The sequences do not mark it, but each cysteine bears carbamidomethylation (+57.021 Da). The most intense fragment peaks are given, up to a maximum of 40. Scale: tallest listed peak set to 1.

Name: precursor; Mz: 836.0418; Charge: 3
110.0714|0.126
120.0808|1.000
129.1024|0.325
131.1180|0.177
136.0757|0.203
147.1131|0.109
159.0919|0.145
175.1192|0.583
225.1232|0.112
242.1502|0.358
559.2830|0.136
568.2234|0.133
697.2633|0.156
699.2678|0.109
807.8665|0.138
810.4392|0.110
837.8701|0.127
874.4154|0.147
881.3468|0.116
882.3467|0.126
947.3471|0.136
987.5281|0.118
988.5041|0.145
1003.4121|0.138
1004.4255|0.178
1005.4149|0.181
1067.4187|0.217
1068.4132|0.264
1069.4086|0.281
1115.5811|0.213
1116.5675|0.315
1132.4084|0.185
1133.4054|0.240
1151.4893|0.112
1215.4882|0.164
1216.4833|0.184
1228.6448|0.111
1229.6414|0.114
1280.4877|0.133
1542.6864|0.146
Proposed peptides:
1. IQSVKTEAEELFGETM[Oxidation]EM[Oxidation]MDR (confidence 45%)
2. IQSVKTEAEELFGETM[Oxidation]EMM[Oxidation]DR (confidence 45%)
Same sequence; the site is what is uncertain.
Explained peaks (best match): 120.08 (immonium F), 175.12 (y_1), 225.12 (b_2-NH3), 242.15 (b_2), 568.22 (y_4), 697.26 (y_5), 881.35 (y_7-CH4SO), 882.35 (y_7-CH4SO isotope), 1067.42 (y_9-CH4SO), 1068.41 (y_9-CH4SO isotope), 1069.41 (y_9-CH4SO 2nd isotope), 1228.64 (b_11), 1229.64 (b_11 isotope)

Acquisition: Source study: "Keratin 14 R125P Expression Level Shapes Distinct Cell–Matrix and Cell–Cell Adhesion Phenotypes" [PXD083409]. Sample species: Homo sapiens. The study asks how the expression level of the dominant keratin 14 R125P mutation, which causes epidermolysis bullosa simplex, reshapes the adhesome and matrisome. Integrin adhesion complexes were isolated from isogenic human keratinocyte lines expressing defined ratios of wild-type and mutant K14 and quantified by label-free spectral-count proteomics. Conditions of this sample: material: integrin adhesion complexes from keratinocytes; time: 72 h culture; extract: DTBP-crosslinked integrin adhesion complex isolation, in-gel trypsin digestion. Proteolysis: trypsin. The peptides were measured on Q Exactive HF.